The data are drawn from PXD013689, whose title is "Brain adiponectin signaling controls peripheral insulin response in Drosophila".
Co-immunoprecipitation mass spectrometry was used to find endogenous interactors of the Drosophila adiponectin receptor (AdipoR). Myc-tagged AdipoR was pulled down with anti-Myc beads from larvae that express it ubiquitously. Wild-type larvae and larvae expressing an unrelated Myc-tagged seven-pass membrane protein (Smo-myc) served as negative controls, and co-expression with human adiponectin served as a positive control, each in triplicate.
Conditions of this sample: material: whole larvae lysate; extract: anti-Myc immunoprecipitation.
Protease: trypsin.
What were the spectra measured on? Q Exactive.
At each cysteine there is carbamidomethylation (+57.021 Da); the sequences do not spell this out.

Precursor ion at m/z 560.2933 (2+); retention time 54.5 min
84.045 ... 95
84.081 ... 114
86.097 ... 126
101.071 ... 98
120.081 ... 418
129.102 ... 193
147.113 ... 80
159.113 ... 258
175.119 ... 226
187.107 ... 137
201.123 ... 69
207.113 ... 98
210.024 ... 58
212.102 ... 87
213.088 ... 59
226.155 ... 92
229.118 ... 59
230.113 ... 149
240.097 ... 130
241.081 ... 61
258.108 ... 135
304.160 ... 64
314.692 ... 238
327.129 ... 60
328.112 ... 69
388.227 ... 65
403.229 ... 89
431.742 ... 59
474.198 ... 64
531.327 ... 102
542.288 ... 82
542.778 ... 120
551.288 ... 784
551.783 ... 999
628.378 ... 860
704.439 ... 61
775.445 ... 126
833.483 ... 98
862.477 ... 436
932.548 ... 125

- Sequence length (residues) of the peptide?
  9 residues.

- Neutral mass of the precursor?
  A neutral mass of 1118.572 Da follows from (m/z − 1.00728) × 2.

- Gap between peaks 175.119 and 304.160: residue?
  The separation is 129.041, consistent with glutamate (E) at residue mass 129.043.

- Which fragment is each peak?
  84.05 -> immonium E-H2O; 84.08 -> immonium K-NH3; 101.07 -> a(1)+; 120.08 -> immonium F; 175.12 -> y(1)+; 201.12 -> VE-CO internal; 226.16 -> PK internal; 229.12 -> VE internal; 230.11 -> a(2)+; 240.10 -> b(2)-H2O+; 241.08 -> b(2)-NH3+; 258.11 -> b(2)+; 304.16 -> y(2)+; 314.69 -> y(5)++; 327.13 -> b(3)-H2O+; 328.11 -> b(3)-NH3+; 388.23 -> y(6)++; 403.23 -> y(3)+; 431.74 -> y(7)++; 474.20 -> b(4)-H2O+; 531.33 -> y(4)+; 551.29 -> precursor-H2O++; 551.78 -> precursor-NH3++; 628.38 -> y(5)+; 775.45 -> y(6)+; 862.48 -> y(7)+

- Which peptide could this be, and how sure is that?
  1) QESFPKVER | 99%

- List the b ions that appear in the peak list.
  b2.

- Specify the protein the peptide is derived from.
  IP13321p (Dmel\CG15784, Q9W4C1), residues 512 to 520.